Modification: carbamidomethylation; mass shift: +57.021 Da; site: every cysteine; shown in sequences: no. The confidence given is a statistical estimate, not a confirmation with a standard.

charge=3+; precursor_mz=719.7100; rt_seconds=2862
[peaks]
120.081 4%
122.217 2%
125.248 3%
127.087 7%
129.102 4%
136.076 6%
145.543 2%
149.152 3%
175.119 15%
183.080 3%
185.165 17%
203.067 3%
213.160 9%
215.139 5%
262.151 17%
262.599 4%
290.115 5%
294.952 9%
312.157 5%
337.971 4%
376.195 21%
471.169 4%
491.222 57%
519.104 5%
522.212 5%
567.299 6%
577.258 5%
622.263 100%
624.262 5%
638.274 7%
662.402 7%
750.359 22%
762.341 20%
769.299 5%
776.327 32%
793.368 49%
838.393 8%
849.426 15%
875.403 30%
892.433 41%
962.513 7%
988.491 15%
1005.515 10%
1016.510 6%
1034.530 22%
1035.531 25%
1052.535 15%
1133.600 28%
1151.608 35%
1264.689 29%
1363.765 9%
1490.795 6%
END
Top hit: [Acetyl]-VLQSHISDTSVVVKMDNSR
Estimated probability: 90%
Not ruled out: none found
Modifications: acetylation on the N-terminus; Molecular formula: C90H153N27O32S; Calculated mass: 2156.0896 Da; Mass error: +8.6 ppm; Intensity explained: 32%; Backbone bonds with an ion: 7 of 18; Protein: Putative keratin-87 protein (KRT87P, A6NCN2); Organism: Homo sapiens; Residues the ladder does not order: V1-V12
Fragment annotation: y1 = 175.119 | y2 = 262.151 | y3 = 376.195 | y4 = 491.222 | y5 = 622.263 | y6 = 750.359 | y7 = 849.426

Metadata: This sample is of Homo sapiens origin. Protease used: trypsin. Fragmented by HCD.